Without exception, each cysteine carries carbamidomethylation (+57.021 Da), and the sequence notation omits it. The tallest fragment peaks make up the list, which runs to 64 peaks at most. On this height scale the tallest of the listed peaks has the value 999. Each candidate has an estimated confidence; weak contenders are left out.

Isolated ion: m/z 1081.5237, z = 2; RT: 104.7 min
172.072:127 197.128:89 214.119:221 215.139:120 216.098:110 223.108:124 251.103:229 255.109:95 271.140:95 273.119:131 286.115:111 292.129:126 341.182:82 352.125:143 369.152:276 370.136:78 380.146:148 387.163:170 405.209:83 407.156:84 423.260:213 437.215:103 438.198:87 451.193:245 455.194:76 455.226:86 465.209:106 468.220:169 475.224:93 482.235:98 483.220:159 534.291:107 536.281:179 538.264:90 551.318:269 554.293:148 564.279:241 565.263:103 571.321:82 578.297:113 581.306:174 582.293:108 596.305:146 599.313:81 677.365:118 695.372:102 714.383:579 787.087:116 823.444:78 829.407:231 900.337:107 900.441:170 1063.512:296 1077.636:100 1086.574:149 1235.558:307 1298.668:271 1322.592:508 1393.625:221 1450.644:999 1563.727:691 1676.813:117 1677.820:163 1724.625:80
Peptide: VNGNTILGASGDYADYQYLK
Reliability: very high, 99%
PTMs: none
Error: +0.0 ppm
Explained intensity: 63%
Cleavages seen: 14 of 19
Source protein: Proteasome subunit beta (A0A8C4ISF7)
Precursor neutral mass: 2161.033 Da
Order not fixed by the main ion series: V1-N2, N4-T5, G11-D12, Y18-K20
Marked peaks:
m/z 172.07: internal NG
m/z 197.13: internal TI-H2O
m/z 214.12: b2
m/z 215.14: internal TI
m/z 216.10: internal NT
m/z 255.11: internal GNT-H2O
m/z 271.14: b3
m/z 273.12: internal GNT
m/z 286.12: internal NGN
m/z 292.13: internal YQ
m/z 387.16: internal NGNT
m/z 407.16: internal DYQ
m/z 423.26: y3
m/z 455.19: internal YQY
m/z 468.22: b5-H2O
m/z 534.29: y4-NH3
m/z 551.32: y4
m/z 571.32: a6
m/z 581.31: b6-H2O
m/z 582.29: b6-NH3
m/z 599.31: b6
m/z 695.37: b7-NH3
m/z 714.38: y5
m/z 829.41: y6
m/z 900.44: y7
m/z 1063.51: y8
m/z 1235.56: y10
m/z 1322.59: y11
m/z 1393.63: y12
m/z 1450.64: y13
m/z 1563.73: y14
m/z 1676.81: y15
m/z 1677.82: y15 13C

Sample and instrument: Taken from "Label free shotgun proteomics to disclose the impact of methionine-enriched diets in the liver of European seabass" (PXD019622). Material from Dicentrarchus labrax was analysed. Recorded for this sample: material: liver; time: 85 days of feeding. Digestion enzyme: trypsin. Data were collected on Q Exactive.